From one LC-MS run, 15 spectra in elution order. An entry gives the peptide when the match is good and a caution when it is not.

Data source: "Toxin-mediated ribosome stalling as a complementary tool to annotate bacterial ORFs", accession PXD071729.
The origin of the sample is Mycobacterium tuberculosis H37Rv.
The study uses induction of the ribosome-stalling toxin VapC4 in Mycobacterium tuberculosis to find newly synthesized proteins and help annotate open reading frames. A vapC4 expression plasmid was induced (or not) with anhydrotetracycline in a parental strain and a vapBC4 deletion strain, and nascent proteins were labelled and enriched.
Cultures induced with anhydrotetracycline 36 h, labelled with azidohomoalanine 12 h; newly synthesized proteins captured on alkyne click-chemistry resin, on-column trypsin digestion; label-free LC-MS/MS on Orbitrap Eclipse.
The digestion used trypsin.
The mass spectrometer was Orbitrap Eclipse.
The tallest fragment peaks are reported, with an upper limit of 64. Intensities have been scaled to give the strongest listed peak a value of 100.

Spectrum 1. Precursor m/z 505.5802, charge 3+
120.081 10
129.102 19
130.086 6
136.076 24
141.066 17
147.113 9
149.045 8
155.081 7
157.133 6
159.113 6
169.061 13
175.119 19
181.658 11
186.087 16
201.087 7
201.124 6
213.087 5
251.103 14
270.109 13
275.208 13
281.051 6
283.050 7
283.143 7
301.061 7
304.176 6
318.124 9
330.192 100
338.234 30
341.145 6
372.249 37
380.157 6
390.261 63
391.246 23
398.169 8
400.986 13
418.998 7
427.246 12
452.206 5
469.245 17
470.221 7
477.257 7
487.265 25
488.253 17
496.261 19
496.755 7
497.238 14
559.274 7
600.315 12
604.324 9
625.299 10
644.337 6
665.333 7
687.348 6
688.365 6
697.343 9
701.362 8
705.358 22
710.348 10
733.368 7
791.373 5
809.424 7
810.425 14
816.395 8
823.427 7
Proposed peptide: ANPDGAGVQPW(+31.99)DKK
How sure: 40%
Assignments:
y1-H2O 129.10
y1-NH3 130.09
y1 147.11
b2-NH3 169.06
b2 186.09
y2 275.21
b3 283.14
b4-H2O 380.16
b4 398.17
y12++ 665.33
y5-H2O 687.35
y5 705.36
y6-NH3 816.40

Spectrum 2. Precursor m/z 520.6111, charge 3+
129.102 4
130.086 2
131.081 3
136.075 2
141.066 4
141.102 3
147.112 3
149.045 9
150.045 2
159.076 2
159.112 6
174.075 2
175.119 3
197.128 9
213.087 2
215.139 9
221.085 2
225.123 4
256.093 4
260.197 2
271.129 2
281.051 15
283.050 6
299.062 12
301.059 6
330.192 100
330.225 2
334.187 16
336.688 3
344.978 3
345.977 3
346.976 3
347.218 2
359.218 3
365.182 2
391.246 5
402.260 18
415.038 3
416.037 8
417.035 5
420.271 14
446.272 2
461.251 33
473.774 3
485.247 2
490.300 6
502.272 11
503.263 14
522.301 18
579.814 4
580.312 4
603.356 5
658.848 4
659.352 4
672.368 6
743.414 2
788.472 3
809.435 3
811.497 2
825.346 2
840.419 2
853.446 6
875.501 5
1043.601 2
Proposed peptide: ELGTDPASGKPM(+15.99)VIK at M+1
How sure: 90%
Modified residues: oxidation on M12; Calculated monoisotopic mass: 1557.8072 Da; Protein: DNA topoisomerase 1 (topA, P9WG49); Protein positions: 856-870
Assignments:
y1-H2O 129.10
y1-NH3 130.09
y1 147.11
a2 215.14
b2-H2O 225.12
y2 260.20
y9++ 473.77
y10-CH4SO++ 490.30
y10++ 522.30
y11++ 579.81
y11++ M+1 580.31
y5 603.36
y13++ 658.85
y13++ M+1 659.35
y7 788.47
y8 875.50
y10 1043.60

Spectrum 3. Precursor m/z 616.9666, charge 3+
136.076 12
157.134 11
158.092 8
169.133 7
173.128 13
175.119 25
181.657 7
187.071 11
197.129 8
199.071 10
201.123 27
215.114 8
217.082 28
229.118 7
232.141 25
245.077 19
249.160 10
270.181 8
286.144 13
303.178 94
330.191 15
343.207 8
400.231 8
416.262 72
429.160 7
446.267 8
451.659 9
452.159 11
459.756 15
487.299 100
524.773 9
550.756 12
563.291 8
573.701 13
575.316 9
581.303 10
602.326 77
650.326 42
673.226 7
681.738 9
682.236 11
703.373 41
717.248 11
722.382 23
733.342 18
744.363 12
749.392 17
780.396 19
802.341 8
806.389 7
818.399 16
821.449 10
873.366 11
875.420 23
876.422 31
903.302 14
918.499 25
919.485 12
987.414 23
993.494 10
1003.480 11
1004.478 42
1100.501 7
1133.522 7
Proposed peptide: RAEN(+0.98)GSEGANLVSYGAPR
How sure: 90%
Modified residues: deamidation on N4; Calculated monoisotopic mass: 1847.8762 Da; Protein: 4-hydroxyphenylalkanoate adenylyltransferase (fadD29, P95141); Protein positions: 401-418
Assignments:
immonium Y 136.08
y1-NH3 158.09
y1 175.12
y3 343.21
y4 400.23
b11++ 550.76
y5 563.29
y6 650.33
y7 749.39
b8 802.34
b9 873.37
b10 987.41
b11 1100.50

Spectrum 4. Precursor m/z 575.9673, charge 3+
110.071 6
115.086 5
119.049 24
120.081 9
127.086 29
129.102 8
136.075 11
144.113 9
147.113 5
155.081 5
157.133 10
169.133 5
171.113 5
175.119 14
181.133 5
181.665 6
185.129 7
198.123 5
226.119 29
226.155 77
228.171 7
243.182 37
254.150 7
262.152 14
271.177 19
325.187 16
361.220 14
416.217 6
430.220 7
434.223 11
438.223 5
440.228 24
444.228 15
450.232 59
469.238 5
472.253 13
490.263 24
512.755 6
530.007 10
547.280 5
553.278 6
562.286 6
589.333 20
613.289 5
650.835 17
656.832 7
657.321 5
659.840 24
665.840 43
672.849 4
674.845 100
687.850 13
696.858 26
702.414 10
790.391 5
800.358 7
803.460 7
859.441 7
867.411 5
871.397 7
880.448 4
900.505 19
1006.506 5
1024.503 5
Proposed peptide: LALAATAELAGNTDEHK at M+1
How sure: 55%
Assignments:
immonium H 110.07
y1-H2O 129.10
y1 147.11
a2 157.13
b2 185.13
y7 800.36
y8 871.40

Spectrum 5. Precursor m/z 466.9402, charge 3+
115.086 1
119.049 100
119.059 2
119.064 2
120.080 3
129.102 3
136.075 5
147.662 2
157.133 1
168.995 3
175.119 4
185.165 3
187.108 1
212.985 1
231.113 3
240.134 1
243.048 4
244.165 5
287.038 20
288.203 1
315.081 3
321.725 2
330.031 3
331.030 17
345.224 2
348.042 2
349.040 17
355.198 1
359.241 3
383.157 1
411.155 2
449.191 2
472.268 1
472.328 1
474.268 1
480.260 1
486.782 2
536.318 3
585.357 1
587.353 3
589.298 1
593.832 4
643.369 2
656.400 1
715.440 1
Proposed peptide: AAQLGLSTAIVEPK at M+1
How sure: 90%
Modified residues: none; Calculated monoisotopic mass: 1396.7926 Da; Protein: Dihydrolipoyl dehydrogenase (lpdC, P9WHH9); Protein positions: 22-35
Assignments:
a2 115.09
y1-H2O 129.10
y3++ 187.11
y2 244.17
y3-H2O 355.20
y4 472.27
b6-H2O 536.32
y5 585.36
y6 656.40

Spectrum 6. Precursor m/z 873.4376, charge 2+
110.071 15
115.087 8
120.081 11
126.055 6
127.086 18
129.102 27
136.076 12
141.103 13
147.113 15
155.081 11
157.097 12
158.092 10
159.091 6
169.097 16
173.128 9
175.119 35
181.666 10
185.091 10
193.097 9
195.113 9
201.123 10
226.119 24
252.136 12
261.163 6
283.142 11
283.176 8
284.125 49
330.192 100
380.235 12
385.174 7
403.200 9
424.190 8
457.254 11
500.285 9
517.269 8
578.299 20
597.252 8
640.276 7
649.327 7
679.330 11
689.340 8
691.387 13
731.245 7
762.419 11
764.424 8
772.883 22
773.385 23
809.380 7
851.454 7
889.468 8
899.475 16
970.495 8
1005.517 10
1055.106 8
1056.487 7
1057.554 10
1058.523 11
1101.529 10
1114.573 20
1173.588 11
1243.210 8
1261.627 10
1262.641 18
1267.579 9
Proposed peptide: VTPADFGSAHALGC(+57.02)TIK at M+1
How sure: 99%
Modified residues: carbamidomethylation on C14; Calculated monoisotopic mass: 1743.8614 Da; Protein: Homoserine dehydrogenase (hom, P9WPX1); Protein positions: 233-249
Assignments:
immonium H 110.07
immonium F 120.08
y1-H2O 129.10
y1 147.11
a2 173.13
b2 201.12
int PAD 284.13
int TPAD 385.17
y5 578.30
y6 691.39
y7 762.42
y15++ 772.88
y15++ M+1 773.39
y8 899.48
y9 970.50
y10 1057.55
y11 1114.57
y12 1261.63
y12 M+1 1262.64

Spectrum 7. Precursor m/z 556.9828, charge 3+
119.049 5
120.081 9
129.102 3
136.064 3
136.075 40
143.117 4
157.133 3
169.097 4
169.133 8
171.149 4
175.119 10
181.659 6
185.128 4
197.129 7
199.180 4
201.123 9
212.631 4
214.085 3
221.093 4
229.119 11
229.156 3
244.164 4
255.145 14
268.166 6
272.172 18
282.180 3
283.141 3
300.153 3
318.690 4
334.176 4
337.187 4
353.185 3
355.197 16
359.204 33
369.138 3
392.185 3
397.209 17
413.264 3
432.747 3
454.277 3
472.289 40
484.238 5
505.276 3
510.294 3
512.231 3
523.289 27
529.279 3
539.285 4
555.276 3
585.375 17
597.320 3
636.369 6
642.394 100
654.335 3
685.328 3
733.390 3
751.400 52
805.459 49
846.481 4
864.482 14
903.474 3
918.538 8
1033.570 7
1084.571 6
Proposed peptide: PVASPALDLYGLLSPR
How sure: 99%
Modified residues: none; Calculated monoisotopic mass: 1667.9247 Da; Protein: Conserved protein (Rv1191, O05293); Protein positions: 177-192
Assignments:
immonium Y 136.08
int AL-CO 157.13
int PA 169.10
a2 169.13
y1 175.12
int AL 185.13
b2 197.13
int LS 201.12
int YG 221.09
int LD 229.12
y2-NH3 255.15
b3 268.17
y2 272.17
int PAL 282.18
int LYG 334.18
b4-H2O 337.19
b4 355.20
y3 359.20
int DLY 392.19
int PALD 397.21
y4-H2O 454.28
y4 472.29
b6-H2O 505.28
int PALDL 510.29
b6 523.29
y5 585.38
b7 636.37
y6 642.39
b8-H2O 733.39
b8 751.40
y7 805.46
b9-H2O 846.48
b9 864.48
y8 918.54
y9 1033.57
b11 1084.57

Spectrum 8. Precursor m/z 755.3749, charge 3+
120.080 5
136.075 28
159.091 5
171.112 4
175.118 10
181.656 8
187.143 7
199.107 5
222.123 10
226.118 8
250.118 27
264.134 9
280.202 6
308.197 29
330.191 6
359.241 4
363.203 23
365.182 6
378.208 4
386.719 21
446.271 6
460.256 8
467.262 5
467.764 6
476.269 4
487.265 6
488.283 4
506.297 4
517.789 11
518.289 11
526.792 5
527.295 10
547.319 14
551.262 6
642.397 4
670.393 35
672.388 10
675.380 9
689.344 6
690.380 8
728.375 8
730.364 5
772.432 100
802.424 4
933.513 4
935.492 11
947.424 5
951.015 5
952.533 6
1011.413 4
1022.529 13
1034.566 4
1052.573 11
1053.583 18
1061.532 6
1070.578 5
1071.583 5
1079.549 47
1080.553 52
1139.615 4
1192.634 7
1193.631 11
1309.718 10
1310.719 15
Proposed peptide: LGLQPGMTLLDIGC(+57.02)GWGATM(+15.99)R at M+1
How sure: 30%
Assignments:
immonium W 159.09
b2 171.11
y1 175.12
y5-CH4SO 487.27
y5 551.26
y7-CH4SO 730.36
y9 1011.41
b11 1139.62
b13 1309.72
b13 M+1 1310.72

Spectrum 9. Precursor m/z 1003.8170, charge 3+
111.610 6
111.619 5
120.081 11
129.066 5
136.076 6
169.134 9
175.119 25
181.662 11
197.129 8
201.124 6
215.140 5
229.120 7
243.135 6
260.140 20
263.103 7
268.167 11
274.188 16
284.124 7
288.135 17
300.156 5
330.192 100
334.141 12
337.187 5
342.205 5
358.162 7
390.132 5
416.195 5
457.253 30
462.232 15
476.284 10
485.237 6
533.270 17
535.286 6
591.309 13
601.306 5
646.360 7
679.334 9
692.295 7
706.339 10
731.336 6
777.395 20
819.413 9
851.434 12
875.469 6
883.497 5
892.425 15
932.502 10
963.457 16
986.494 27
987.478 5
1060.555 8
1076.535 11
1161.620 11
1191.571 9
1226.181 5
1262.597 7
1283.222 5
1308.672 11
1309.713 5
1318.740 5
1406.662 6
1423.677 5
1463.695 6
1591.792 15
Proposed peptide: FDAPVAVAADNLIM(+15.99)TGGSADLADMIAGTER at M+1
How sure: 95%
Modified residues: oxidation on M14; Calculated monoisotopic mass: 3007.4267 Da; Protein: Conserved protein (Rv2314c, P71898); Protein positions: 332-361
Assignments:
immonium F 120.08
y1 175.12
b2 263.10
int APV 268.17
int DAP 284.12
int ADL 300.16
b3 334.14
y4 462.23
y5 533.27
b6 601.31
y6 646.36
y7 777.40
y8 892.43
y9 963.46
y10 1076.54
y11 1191.57
y12 1262.60
y14 1406.66
y15 1463.70

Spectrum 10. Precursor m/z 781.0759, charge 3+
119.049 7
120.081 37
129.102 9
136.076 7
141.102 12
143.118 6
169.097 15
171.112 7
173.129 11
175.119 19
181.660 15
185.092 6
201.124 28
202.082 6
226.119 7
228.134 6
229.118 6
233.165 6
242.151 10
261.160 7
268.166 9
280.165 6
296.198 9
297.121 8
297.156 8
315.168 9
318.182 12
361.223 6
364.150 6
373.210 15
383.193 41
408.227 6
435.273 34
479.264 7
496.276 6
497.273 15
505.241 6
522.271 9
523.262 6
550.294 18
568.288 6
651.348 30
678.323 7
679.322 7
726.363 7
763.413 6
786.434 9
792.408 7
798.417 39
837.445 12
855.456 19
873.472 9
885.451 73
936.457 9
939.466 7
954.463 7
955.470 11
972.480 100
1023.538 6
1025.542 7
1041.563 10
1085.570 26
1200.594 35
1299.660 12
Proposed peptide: LSINSLSGTPAVDLSSFTDFLR at M+1
How sure: 99%
Modified residues: none; Calculated monoisotopic mass: 2339.2009 Da; Protein: Proteasome subunit beta (prcB, P9WHT9); Protein positions: 9-30
Assignments:
immonium F 120.08
int PA-CO 141.10
int AV-CO 143.12
int PA 169.10
int AV 171.11
a2 173.13
y1 175.12
b2 201.12
int NS 202.08
int IN 228.13
int DL 229.12
int FL-CO 233.17
int FL 261.16
int PAV 268.17
b3-H2O 296.20
int SIN-H2O 297.16
int SIN 315.17
int FTD 364.15
int PAVD 383.19
y3 435.27
int PAVDL 496.28
b5-H2O 497.27
y4 550.29
y5 651.35
y6 798.42
b9-H2O 855.46
b9 873.47
y7 885.45
y8-H2O 954.46
y8-H2O M+1 955.47
y8 972.48
b11 1041.56
y9 1085.57
y10 1200.59
y11 1299.66

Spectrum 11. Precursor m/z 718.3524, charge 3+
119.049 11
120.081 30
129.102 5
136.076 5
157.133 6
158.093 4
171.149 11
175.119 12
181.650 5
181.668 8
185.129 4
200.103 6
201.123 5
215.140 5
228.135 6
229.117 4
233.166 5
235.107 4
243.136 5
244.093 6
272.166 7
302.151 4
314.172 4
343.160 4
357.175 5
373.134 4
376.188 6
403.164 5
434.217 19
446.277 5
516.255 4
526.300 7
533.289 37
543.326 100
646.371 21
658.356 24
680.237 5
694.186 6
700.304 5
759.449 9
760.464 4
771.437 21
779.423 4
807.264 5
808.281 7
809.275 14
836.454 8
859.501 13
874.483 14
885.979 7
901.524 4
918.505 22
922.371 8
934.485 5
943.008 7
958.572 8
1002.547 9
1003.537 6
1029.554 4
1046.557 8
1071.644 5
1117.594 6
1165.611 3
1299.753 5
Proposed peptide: FDADAC(+57.02)ELLAQFLDPATVR at M+1
How sure: 99%
Modified residues: carbamidomethylation on C6; Calculated monoisotopic mass: 2151.0307 Da; Protein: Nicotinate phosphoribosyltransferase pncB1 (pncB1, P9WJI9); Protein positions: 78-96
Assignments:
immonium F 120.08
int LA-CO 157.13
y1-NH3 158.09
y1 175.12
int LA 185.13
int AQ 200.10
int TV 201.12
int EL-CO 215.14
int LD 229.12
a2 235.11
int EL 243.14
y5++ 272.17
int DADA 373.13
int FLD 376.19
int C(+57.02)EL 403.16
y4 446.28
y5-NH3 526.30
y5 543.33
y6 658.36
b6 680.24
y7 771.44
b7 809.28
y8 918.51
b8 922.37
y9-NH3 1029.55
y9 1046.56
y10 1117.59

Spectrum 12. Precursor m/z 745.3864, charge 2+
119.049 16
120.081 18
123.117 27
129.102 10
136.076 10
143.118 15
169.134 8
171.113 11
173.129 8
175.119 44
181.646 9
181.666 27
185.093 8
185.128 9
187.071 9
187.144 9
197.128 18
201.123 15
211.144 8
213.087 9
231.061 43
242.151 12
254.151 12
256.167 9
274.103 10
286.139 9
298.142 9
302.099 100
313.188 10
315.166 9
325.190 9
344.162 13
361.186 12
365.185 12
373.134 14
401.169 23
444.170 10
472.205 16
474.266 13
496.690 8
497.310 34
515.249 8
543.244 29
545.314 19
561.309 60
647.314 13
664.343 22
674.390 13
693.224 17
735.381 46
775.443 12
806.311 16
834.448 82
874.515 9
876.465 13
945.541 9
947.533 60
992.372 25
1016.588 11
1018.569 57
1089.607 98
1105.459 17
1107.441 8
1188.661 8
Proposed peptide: DDAVAAIVAW(+3.99)IADR
How sure: 90%
Modified residues: oxidation to kynurenine on W10; Calculated monoisotopic mass: 1488.7573 Da; Protein: Threonine--tRNA ligase (thrS, P9WFT5); Protein positions: 663-676
Assignments:
int AV-CO 143.12
int AV 171.11
y1 175.12
int AI 185.13
int DA 187.07
b2 231.06
int AVA 242.15
int AAI 256.17
a3 274.10
int DAV 286.14
b3 302.10
int AVAA 313.19
y3 361.19
b4 401.17
b5 472.21
y4 474.27
a6 515.25
b6 543.24
y5-NH3 647.31
y5 664.34
y6 735.38
y7 834.45
y8 947.53
y9 1018.57
y10 1089.61

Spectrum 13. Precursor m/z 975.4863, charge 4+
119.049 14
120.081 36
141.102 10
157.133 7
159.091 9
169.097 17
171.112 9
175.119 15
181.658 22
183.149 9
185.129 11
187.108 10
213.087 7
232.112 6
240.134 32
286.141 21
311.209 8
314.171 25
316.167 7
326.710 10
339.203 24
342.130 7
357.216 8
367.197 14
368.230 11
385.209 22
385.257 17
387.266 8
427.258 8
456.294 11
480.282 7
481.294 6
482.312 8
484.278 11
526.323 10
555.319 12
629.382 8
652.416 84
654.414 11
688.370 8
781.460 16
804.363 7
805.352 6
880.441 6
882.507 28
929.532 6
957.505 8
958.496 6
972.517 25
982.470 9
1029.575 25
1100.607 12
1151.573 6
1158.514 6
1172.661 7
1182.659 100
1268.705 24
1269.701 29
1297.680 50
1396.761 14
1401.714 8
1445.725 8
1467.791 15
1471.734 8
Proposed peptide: LAELVDPDEPAFFPAAVWTAC(+57.02)VDDPAAFTEPVAPLR at M+1
How sure: 90%
Modified residues: carbamidomethylation on C21; Calculated monoisotopic mass: 3896.8971 Da; Protein: Uncharacterized protein (Rv0613c, I6Y897); Protein positions: 187-222
Assignments:
immonium F 120.08
a2 157.13
immonium W 159.09
y1 175.12
b2 185.13
int PAA 240.13
b3 314.17
int PAF 316.17
y6++ 326.71
int PAAV 339.20
int PDE 342.13
y3-NH3 368.23
y3 385.26
b4 427.26
y4 456.29
b5 526.32
y6 652.42
y7 781.46
y8 882.51
b9 982.47
y9 1029.58
y10 1100.61
y12 1268.71
y12 M+1 1269.70

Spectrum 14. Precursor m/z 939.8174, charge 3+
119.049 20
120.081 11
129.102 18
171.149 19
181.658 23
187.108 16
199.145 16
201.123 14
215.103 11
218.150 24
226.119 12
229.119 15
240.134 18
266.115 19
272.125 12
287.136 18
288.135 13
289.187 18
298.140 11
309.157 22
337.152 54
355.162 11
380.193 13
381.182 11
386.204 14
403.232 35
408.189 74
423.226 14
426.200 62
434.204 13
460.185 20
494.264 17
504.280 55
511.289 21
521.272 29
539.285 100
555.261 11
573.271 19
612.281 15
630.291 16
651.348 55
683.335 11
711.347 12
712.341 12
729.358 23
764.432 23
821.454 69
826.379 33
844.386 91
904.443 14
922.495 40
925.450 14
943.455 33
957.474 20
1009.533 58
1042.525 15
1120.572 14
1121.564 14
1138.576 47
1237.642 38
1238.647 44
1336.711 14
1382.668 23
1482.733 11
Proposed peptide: EGPAALPW(+3.99)GDLGVDVVVESTGLFTNAAK
How sure: 70%
Competing matches: EGPAALW(+3.99)PGDLGVDVVVESTGLFTNAAK - 5%
Two adjacent residues could be the other way round.
Assignments (first sequence):
immonium F 120.08
y1-H2O 129.10
int VV-CO 171.15
int VD-CO 187.11
int VV 199.15
y2-NH3 201.12
int VD 215.10
y2 218.15
int GPA 226.12
int DL 229.12
int PAA 240.13
b3-H2O 266.12
int GVD 272.13
int TNA 287.14
int PW(+3.99) 288.14
y3 289.19
b4-H2O 337.15
b4 355.16
y4-NH3 386.20
y4 403.23
b5-H2O 408.19
b5 426.20
int FTNA 434.20
int PW(+3.99)GD 460.19
y5 504.28
a6 511.29
b6-H2O 521.27
b6 539.29
int PW(+3.99)GDL 573.27
int PW(+3.99)GDLG 630.29
y6 651.35
y7 764.43
y8 821.45
y9 922.50
y10 1009.53
y11-H2O 1120.57
y11 1138.58
y12 1237.64
y12 M+1 1238.65
y13 1336.71
b14 1382.67

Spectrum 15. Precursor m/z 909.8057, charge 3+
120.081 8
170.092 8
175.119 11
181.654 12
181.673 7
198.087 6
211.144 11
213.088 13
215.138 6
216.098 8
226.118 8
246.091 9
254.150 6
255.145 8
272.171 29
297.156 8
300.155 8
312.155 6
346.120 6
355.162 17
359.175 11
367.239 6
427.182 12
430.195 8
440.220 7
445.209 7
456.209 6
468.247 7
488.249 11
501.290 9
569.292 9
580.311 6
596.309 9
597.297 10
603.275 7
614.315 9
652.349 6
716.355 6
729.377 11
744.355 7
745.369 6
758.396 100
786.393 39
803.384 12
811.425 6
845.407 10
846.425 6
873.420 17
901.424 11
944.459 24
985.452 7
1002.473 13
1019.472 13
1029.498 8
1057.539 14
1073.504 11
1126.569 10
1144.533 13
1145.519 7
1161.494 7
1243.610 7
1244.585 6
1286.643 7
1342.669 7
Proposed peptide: NTVDLAITPEQLFEVLADPQAW(+3.99)PR
How sure: 35%
Assignments:
immonium F 120.08
y1 175.12
b2-H2O 198.09
b2 216.10
y2-NH3 255.15
y2 272.17
b3-H2O 297.16
int DLA 300.16
int PEQ 355.16
b4 430.20
int TPEQ 456.21
int PEQL 468.25
b6-H2O 596.31
b6 614.32
int PEQLFE 744.36
y6 758.40
b8-NH3 811.43
y7 873.42
y8 944.46
y9 1057.54